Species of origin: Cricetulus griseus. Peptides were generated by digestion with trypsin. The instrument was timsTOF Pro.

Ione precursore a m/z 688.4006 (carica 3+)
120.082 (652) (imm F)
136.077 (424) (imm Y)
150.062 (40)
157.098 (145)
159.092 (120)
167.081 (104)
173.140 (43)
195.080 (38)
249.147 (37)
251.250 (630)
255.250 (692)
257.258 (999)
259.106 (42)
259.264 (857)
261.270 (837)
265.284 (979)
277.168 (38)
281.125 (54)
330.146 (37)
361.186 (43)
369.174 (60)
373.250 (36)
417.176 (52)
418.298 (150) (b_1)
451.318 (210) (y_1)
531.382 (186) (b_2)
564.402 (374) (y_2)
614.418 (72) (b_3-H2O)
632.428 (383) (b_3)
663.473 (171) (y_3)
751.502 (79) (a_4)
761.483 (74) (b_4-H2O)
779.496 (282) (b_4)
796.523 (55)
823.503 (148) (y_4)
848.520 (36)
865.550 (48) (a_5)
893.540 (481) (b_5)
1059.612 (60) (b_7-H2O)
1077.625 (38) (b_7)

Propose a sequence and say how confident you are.
(+304.21)-LLTFNPSYC(+57.02)VLK(+304.21)
Confidence: very high